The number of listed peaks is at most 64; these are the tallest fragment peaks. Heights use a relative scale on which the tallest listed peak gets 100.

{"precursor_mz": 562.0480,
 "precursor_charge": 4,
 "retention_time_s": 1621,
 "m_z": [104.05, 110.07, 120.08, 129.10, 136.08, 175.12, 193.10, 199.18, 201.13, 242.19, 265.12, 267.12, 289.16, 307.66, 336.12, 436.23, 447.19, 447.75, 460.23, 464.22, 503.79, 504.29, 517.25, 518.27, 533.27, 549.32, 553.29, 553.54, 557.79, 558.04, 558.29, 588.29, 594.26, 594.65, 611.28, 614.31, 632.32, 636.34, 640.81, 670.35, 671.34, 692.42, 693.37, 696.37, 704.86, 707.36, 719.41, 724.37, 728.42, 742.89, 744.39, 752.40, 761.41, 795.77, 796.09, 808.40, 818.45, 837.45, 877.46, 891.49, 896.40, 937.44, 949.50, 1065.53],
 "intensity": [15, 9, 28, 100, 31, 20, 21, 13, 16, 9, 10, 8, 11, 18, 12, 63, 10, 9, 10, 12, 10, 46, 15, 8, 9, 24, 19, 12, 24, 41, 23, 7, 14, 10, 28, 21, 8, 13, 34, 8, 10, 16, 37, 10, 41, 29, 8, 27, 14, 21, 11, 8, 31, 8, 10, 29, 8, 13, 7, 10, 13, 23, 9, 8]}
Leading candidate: KGYDFILKSQKEDGSIFNR
Conf.: almost certain, 99%
Modified residues: none; Calculated mass: 2244.1539 Da; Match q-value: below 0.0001; Protein match: Cycloartenol synthase-like protein (Amuc_0525, B2UNZ3); Species: Akkermansia muciniphila
Fragment annotation: 120.08 Imm-F | 136.08 Imm-Y | 175.12 y1 | 201.13 internal-SI | 242.19 internal-LK | 289.16 y2 | 336.12 internal-GYD | 436.23 y3 | 447.19 b4-NH3 | 464.22 b4 | 518.27 b13+++ | 533.27 y9++ | 549.32 y4 | 557.79 parent-NH3++++ | 558.04 parent-NH3++++ isotope | 558.29 parent-NH3++++ 2nd isotope | 588.29 y10-H2O++ | 594.26 b5-NH3 | 594.65 y15+++ | 611.28 b5 | 636.34 y5 | 640.81 y11++ | 693.37 y6 | 696.37 a6 | 704.86 y12++ | 724.37 b6 | 752.40 y13-H2O++ | 761.41 y13++ | 808.40 y7 | 837.45 b7 | 891.49 y15++ | 937.44 y8 | 1065.53 y9

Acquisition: In terms of species, the sample is from Akkermansia muciniphila ATCC BAA-835. Sample conditions: strain: MucT (ATCC BAA-835); material: cells; medium: basal medium; treatment: vehicle control; time: 12 h. The protease used was trypsin. The peptide ions were fragmented by HCD; the mass spectrometer was Orbitrap Exploris 480.